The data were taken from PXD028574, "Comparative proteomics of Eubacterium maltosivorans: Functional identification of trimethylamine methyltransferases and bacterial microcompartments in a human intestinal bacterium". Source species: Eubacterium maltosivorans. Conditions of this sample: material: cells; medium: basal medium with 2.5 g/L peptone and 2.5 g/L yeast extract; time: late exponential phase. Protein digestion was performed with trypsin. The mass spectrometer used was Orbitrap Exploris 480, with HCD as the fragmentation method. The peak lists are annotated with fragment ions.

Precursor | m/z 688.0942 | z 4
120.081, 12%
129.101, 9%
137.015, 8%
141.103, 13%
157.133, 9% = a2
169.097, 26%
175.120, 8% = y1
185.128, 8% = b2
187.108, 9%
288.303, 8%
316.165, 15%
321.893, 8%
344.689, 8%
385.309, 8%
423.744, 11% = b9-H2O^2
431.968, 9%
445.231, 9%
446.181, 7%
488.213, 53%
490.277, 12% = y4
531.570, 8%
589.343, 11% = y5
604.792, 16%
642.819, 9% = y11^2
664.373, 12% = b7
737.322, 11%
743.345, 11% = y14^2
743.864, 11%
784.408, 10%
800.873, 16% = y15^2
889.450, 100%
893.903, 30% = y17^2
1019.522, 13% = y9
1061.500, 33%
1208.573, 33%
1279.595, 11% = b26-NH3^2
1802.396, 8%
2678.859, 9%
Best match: IALTHAGISVGEDGGSHQSVEDVALMR
Posterior probability: 0.90
Formula: C115H189N35O41S
Error: -0.9 ppm
Cleavages seen: 10 of 26
Source protein: Transketolase (CPZ25_010840, A0A4P9CAR2)
Residues: 102-128
Organism: Eubacterium maltosivorans
Measured neutral mass: 2748.348 Da
Order taken from the database: I1-A2, L3-G7, I8-V10, G11-E12, G14-S16, H17-Q18, S19-D22, A24-M26
Likely co-fragmented peptide: PAFGDPFAGNVER, charge 2, m/z 688.83; its peaks: b2 at 169.097; b3 at 316.165; b5 at 488.213; y8 at 889.450; y10 at 1061.500